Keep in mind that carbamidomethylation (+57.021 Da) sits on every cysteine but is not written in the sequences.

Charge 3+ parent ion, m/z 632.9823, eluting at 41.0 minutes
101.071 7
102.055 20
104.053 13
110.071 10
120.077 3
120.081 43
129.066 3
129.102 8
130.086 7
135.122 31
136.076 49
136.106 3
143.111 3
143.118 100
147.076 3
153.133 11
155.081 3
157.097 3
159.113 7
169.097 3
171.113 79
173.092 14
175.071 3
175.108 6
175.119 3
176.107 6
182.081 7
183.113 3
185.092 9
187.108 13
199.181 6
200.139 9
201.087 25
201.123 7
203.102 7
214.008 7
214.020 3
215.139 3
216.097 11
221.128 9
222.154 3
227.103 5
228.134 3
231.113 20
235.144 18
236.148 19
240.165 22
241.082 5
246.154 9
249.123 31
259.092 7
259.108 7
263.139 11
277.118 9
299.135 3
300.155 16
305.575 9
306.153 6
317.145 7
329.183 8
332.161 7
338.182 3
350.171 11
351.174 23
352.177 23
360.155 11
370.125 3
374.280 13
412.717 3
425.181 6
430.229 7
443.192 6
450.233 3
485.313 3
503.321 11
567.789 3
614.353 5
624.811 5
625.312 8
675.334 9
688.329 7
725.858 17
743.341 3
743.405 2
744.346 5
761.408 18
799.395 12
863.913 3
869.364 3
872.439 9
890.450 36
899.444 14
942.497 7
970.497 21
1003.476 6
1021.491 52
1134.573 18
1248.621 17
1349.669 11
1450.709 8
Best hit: VAEFTTNLMEEEEK(+6)SK(+6) (99%)
Error: +1.3 ppm
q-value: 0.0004
Precursor neutral mass: 1895.925 Da
Residues the ladder does not order: V1-A2
Labelled peaks: 153.133 y1 | 240.165 y2 | 374.280 y3 | 503.321 y4 | 761.408 y6 | 890.450 y7 | 1021.491 y8 | 1134.573 y9 | 567.789 y9^2 | 1248.621 y10 | 624.811 y10^2 | 1349.669 y11 | 675.334 y11^2 | 1450.709 y12 | 725.858 y12^2 | 799.395 y13^2 | 863.913 y14^2 | 171.113 b2 | 300.155 b3 | 135.122 y1-H2O | 136.106 y1-NH3 | 222.154 y2-H2O | 485.313 y4-H2O | 614.353 y5-H2O | 872.439 y7-H2O | 1003.476 y8-H2O | 143.118 a2 | 173.092 int AE-CO | 175.108 int TT-CO | 185.092 int TT-H2O | 200.139 int NL-CO | 201.087 int AE | 203.102 int TT | 216.097 int TN | 221.128 int FT-CO | 228.134 int NL | 231.113 int FT-H2O | 241.082 int EE-H2O | 249.123 int FT | 259.092 int EE | 259.108 int EF-H2O | 277.118 int EF | 299.135 int TTN-H2O | 317.145 int TTN | 329.183 int TNL | 332.161 int FTT-H2O | 350.171 int FTT | 430.229 int TTNL | 102.055 Imm-E | 104.053 Imm-M | 120.081 Imm-F | 625.312 y10^2 M+1

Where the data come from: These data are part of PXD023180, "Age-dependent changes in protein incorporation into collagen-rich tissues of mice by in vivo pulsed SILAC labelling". The material is from Mus musculus. Sample conditions: treatment: pulsed SILAC heavy lysine diet. Digested with trypsin. The peptide ions were fragmented by HCD.